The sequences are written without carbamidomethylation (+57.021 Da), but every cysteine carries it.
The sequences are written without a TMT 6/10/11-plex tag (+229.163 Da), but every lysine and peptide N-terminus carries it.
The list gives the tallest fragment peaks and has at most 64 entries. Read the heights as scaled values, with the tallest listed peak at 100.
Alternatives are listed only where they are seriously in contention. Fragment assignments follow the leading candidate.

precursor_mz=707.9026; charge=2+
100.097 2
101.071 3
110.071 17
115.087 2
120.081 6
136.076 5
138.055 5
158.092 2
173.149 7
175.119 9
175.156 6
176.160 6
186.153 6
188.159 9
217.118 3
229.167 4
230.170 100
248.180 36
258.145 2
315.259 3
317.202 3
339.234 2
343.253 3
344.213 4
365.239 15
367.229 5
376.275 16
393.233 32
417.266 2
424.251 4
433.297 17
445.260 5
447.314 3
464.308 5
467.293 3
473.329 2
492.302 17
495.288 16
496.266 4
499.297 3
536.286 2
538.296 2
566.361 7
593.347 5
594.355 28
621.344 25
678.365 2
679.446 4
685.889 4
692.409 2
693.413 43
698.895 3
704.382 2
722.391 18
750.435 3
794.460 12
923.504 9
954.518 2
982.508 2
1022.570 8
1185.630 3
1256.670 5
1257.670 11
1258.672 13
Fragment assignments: tag ion = 230.17; y4 = 693.41; b1 = 393.23; b3 = 621.34; b4 = 722.39; b2 = 492.30; y2 = 433.30; y1 = 376.28; a1 = 365.24; y5 = 794.46; y6 = 923.50; y7 = 1022.57; immonium Y = 136.08; a2 = 464.31; a3 = 593.35; parent-H2O(2+) = 698.90; b4-H2O = 704.38; b6 = 982.51; a6 = 954.52
Peptide: YVETPYGK (prob. 0.99)
Modifications: only the fixed ones
Elemental formula: C61[13C]8H105N11[15N]2O18
Calculated mass: 1413.7910 Da
Error: -0.2 ppm
Bond coverage: 6 of 7
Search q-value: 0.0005

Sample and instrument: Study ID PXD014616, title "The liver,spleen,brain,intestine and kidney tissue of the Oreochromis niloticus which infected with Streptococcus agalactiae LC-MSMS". Organism: Oreochromis niloticus niloticus. Experimental condition: fraction: 10. Proteins were proteolysed with trypsin. The peptide ions were fragmented by HCD; the mass spectrometer was Q Exactive.